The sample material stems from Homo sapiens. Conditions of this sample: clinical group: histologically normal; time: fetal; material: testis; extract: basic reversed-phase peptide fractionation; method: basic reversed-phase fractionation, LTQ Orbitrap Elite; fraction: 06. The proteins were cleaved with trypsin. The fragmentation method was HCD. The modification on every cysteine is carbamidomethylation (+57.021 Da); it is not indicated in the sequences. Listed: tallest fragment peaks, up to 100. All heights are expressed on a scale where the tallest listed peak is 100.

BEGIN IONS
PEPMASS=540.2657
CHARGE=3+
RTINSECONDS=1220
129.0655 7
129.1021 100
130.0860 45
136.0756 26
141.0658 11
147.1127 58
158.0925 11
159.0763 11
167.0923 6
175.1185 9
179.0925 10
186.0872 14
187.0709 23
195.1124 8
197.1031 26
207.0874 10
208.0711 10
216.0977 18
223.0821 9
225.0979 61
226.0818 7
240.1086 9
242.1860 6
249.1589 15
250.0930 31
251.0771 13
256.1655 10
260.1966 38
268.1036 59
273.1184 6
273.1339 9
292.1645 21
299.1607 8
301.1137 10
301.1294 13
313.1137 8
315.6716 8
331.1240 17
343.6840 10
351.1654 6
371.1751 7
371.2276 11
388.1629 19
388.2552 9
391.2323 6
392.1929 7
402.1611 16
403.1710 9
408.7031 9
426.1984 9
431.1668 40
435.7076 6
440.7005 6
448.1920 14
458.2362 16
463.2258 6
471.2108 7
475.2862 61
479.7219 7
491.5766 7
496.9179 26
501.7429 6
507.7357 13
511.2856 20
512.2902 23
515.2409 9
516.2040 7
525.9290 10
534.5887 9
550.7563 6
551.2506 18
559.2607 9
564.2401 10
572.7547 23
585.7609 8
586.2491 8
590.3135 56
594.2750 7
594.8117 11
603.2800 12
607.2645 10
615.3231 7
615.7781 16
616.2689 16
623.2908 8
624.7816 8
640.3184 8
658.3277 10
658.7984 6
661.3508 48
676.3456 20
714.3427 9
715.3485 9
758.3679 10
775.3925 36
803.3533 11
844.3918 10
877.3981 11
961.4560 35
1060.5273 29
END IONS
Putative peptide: (carb)-SHYKVGENADSQIK, 0.99
Modifications: carbamylation on the N-terminus
Theoretical neutral mass: 1617.7747 Da
Mass error: +0.4 ppm
Order not fixed by the main ion series: none
Peaks accounted for: 147.1127 (y1 +K), 260.1966 (y2 +I), 388.2552 (y3 +Q), 475.2862 (y4 +S), 590.3135 (y5 +D), 661.3508 (y6 +A), 775.3925 (y7 +N), 961.4560 (y9 +GE), 1060.5273 (y10 +V), 594.8117 (y11(2+) +K), 676.3456 (y12(2+) +Y), 496.9179 (y13(3+) +H), 268.1036 (b2 +(carb)-SH), 431.1668 (b3 +Y), 559.2607 (b4 +K), 658.3277 (b5 +V), 715.3485 (b6 +G), 844.3918 (b7 +E), 479.7219 (b8(2+) +N), 515.2409 (b9(2+) +A), 572.7547 (b10(2+) +D), 616.2689 (b11(2+) +S), 129.1021 (y1-18), 130.0860 (y1-17), 242.1860 (y2-18), 371.2276 (y3-17), 758.3679 (y7-17), 250.0930 (b2-18), 640.3184 (b5-18), 471.2108 (b8-17(2+)), 564.2401 (b10-17(2+)), 607.2645 (b11-18(2+)), 240.1086 (a2), 403.1710 (a3), 534.5887 (p-17(3+)), 158.0925 (int. NA-28), 159.0763 (int. GE-28), 186.0872 (int. NA), 187.0709 (int. GE), 216.0977 (int. SQ), 273.1339 (int. HY-28), 292.1645 (int. YK), 301.1137 (int. GEN), 301.1294 (int. HY), 313.1137 (int. DSQ-18), 331.1240 (int. DSQ), 391.2323 (int. YKV), 402.1611 (int. ADSQ), 136.0756 (imm. Y)